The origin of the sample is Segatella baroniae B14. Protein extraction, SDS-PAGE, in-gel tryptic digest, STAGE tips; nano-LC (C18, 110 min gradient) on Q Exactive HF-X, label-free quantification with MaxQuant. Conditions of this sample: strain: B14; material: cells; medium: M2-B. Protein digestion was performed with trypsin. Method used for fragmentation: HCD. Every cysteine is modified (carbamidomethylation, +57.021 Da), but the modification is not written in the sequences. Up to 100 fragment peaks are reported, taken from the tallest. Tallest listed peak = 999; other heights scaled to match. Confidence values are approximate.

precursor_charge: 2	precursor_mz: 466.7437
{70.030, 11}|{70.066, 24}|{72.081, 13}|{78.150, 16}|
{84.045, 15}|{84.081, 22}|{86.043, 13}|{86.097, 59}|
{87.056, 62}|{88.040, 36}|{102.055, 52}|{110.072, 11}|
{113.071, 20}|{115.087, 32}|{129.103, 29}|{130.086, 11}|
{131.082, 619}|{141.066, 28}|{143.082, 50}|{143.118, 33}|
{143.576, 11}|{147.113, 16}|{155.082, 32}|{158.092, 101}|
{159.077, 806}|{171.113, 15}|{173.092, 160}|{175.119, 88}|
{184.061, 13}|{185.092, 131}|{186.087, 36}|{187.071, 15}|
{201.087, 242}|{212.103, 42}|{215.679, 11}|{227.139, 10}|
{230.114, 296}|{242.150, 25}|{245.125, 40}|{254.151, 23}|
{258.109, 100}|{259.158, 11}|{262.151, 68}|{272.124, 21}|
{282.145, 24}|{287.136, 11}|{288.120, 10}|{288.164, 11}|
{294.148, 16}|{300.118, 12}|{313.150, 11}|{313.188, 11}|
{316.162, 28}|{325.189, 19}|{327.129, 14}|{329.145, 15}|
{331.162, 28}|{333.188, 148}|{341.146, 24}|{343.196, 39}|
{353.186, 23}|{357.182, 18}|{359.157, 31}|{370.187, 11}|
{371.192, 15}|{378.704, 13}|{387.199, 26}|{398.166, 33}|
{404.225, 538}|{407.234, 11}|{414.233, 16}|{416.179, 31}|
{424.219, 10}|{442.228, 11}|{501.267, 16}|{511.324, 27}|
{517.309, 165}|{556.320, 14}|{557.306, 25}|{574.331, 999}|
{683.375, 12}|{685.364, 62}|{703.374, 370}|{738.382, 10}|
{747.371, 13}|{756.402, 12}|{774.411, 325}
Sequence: SAAEGIAASR - very high
Calculated monoisotopic mass: 931.4723 Da; Explained intensity: 87%; Taxon: Segatella baroniae
Annotated peaks:
  84.045 imm. E-H2O
  86.097 imm. L/I
  102.055 imm. E
  115.087 internal-AA-CO
  131.082 a2
  141.066 b2-H2O
  143.082 internal-AA
  143.118 internal-GI-CO
  158.092 y1-NH3
  159.077 b2
  171.113 internal-GI
  173.092 internal-AE-CO
  175.119 y1
  187.071 internal-EG
  201.087 internal-AE
  212.103 b3-H2O
  230.114 b3
  242.150 internal-GIA
  245.125 y2-NH3
  258.109 internal-AEG
  259.158 y5²⁺
  262.151 y2
  272.124 internal-AAE
  313.188 internal-GIAA
  316.162 y3-NH3
  329.145 internal-AAEG
  331.162 a4
  333.188 y3
  341.146 b4-H2O
  343.196 internal-IAAS
  359.157 b4
  371.192 internal-AEGI
  378.704 y8-H2O²⁺
  387.199 y4-NH3
  398.166 b5-H2O
  404.225 y4
  416.179 b5
  517.309 y5
  556.320 y6-H2O
  557.306 y6-NH3
  574.331 y6
  685.364 y7-H2O
  703.374 y7
  756.402 y8-H2O
  774.411 y8